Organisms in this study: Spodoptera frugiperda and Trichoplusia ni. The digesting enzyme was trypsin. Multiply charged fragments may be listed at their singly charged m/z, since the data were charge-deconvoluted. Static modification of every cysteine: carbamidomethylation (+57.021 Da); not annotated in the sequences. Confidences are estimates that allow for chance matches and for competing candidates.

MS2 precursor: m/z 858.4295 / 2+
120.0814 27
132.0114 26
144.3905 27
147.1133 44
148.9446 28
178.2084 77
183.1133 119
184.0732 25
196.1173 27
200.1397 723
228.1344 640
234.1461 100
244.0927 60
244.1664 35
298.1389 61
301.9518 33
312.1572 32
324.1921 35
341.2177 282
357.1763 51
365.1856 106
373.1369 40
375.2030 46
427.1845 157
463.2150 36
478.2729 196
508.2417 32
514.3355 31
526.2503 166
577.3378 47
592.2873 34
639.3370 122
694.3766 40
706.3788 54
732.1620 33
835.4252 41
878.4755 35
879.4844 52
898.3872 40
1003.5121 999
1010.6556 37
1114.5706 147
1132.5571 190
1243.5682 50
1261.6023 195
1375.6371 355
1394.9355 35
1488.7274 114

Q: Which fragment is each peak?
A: {"147.1133": "y1 +K", "234.1461": "y2 +S", "365.1856": "y3 +M", "478.2729": "y4 +L", "577.3378": "y5 +V", "706.3788": "y6 +E", "835.4252": "y7 +E", "1003.5121": "y9 +PA", "1132.5571": "y10 +E", "1261.6023": "y11 +E", "1375.6371": "y12 +N", "1488.7274": "y13 +L", "228.1344": "b2 +NL", "341.2177": "b3 +L", "324.1921": "b3-NH3", "200.1397": "a2", "244.0927": "internal-NE", "298.1389": "internal-EPA", "357.1763": "internal-LNE", "373.1369": "internal-NEE", "427.1845": "internal-EEPA", "526.2503": "internal-PAEEV", "639.3370": "internal-PAEEVL"}

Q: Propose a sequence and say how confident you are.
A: NLLNEEPAEEVLMSK
Confidence: 99%